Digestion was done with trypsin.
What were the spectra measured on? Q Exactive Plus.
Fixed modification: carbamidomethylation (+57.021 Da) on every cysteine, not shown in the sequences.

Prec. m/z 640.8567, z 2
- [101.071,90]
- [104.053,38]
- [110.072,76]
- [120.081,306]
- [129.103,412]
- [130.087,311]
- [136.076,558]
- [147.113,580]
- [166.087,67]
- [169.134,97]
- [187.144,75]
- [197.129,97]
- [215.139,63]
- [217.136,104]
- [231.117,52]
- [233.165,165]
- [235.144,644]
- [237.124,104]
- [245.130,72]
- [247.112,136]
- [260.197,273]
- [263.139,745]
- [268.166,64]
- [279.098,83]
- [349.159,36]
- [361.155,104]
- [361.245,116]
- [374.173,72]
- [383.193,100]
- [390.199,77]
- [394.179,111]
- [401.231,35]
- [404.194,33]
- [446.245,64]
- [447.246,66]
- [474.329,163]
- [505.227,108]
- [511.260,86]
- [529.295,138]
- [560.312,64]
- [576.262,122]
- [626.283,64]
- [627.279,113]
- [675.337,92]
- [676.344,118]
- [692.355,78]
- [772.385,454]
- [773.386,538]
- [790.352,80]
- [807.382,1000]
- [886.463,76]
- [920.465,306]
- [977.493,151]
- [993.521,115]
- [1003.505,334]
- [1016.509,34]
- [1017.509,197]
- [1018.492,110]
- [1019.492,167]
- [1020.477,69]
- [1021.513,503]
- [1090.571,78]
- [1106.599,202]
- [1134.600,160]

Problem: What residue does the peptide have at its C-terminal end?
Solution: That is lysine (K).

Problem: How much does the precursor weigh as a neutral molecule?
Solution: Taking the proton mass 1.00728 off the m/z and then multiplying by 2 gives 1279.699 Da.

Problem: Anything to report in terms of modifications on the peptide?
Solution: No, none to report.

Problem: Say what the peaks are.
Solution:
101.071: imm(Q)
104.053: imm(M)
129.103: y1-18
130.087: y1-17
136.076: imm(Y)
147.113: y1
187.144: int(IT-28)
197.129: int(IT-18)
215.139: int(IT)
217.136: int(LM-28)
245.130: int(LM)
260.197: y2
279.098: int(YD)
361.245: y3
401.231: b3
404.194: b6^2
474.329: y4
511.260: b8^2
529.295: b4
692.355: b5
790.352: b6-17
807.382: b6
920.465: b7
993.521: a8
1003.505: b8-18
1021.513: b8
1106.599: y9-18
1134.600: b9

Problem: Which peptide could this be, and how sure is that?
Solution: RLMQYDITIK (almost certain, 99%)
Apparently also in the isolation window: YVMLPVADQDK, 2+, precursor 639.82. Ions: b2 263.139, y3 390.199, b3 394.179, y4 505.227, y5 576.262, y7 772.385, y9 1016.509, b9 1017.509